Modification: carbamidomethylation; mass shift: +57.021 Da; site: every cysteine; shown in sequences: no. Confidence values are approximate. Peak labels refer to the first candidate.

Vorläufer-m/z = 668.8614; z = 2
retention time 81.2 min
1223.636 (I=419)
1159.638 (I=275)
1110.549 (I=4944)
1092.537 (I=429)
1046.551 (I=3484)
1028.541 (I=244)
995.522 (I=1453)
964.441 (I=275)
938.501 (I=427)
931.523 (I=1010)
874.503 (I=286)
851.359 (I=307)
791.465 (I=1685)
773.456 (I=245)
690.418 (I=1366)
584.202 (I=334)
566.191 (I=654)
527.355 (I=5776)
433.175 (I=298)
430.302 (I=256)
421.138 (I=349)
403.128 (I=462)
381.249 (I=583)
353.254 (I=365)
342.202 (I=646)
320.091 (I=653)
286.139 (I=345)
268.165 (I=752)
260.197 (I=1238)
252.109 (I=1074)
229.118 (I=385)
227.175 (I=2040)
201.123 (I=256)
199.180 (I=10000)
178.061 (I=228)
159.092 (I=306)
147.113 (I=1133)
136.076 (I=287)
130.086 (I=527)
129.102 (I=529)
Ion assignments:
* 129.102 = y1-H2O
* 130.086 = y1-NH3
* 136.076 = imm. Y
* 147.113 = y1
* 199.180 = a2
* 201.123 = ID-CO internal
* 227.175 = b2
* 229.118 = ID internal
* 260.197 = y2
* 268.165 = PGI internal
* 286.139 = IDG internal
* 320.091 = DGM[Oxidation] internal
* 342.202 = b3
* 381.249 = PGII internal
* 421.138 = DGM[Oxidation]T internal
* 430.302 = y4
* 433.175 = IDGM[Oxidation] internal
* 527.355 = y5
* 690.418 = y6
* 773.456 = y7-H2O
* 791.465 = y7
* 874.503 = y8-CH4SO
* 931.523 = y9-CH4SO
* 938.501 = y8
* 964.441 = b9
* 995.522 = y9
* 1046.551 = y10-CH4SO
* 1092.537 = y10-H2O
* 1110.549 = y10
* 1159.638 = y11-CH4SO
* 1223.636 = y11
Candidate peptides: {"IIDGM[Oxidation]TYPGIIK": "99%"}
Chemical formula: C61H101N13O18S; Monoisotopic mass: 1335.7108 Da; Error: -1.9 ppm; Taxon: Homo sapiens; Neutral mass: 1335.708 Da; Order taken from the database: none

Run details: The sample analysed here came from Homo sapiens. Conditions of this sample: extract: depleted plasma, basic reversed-phase peptide fraction; fraction: 3. Acquired with HCD fragmentation.